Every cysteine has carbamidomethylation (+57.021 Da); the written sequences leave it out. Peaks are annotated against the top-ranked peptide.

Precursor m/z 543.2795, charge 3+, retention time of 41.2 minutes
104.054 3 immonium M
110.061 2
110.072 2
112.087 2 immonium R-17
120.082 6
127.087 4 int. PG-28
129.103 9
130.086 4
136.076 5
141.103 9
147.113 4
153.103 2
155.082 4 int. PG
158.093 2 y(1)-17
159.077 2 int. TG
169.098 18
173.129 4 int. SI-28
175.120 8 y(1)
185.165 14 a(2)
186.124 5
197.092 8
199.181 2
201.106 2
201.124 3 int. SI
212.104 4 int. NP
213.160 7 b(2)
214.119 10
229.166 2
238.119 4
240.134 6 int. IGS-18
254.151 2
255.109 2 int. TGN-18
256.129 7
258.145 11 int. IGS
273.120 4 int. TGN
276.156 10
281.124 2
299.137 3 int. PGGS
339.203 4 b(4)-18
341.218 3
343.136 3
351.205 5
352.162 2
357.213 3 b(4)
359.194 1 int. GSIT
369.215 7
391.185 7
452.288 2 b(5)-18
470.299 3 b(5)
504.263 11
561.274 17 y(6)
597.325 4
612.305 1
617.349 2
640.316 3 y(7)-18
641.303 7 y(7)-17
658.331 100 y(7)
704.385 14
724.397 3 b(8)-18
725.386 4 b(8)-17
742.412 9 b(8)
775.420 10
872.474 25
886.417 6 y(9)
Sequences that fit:
#1 VIGSITGNPMPGGSANR | 0.90
Theoretical neutral mass: 1626.8148 Da
Bonds covered: 7 of 16
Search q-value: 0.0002
Measured neutral mass: 1626.817 Da
Order taken from the database: V1-I2, G3-S4, T6-N8, P9-M10, G12-N16
Another precursor seems to contribute: VNPASIIDEK, charge 2, m/z 543.30; its peaks: y(1) 147.113, b(2) 214.119, y(2) 276.156, y(3) 391.185, y(5) 617.349, y(6) 704.385, y(7) 775.420, y(8) 872.474

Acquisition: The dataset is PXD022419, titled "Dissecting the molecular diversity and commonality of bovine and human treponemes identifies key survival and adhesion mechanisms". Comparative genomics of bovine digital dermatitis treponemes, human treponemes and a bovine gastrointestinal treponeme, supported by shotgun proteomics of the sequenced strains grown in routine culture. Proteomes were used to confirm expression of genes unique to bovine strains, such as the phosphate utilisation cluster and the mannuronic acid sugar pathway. The sample: material: cell pellet. The digestion used trypsin. The spectra were recorded on Q Exactive.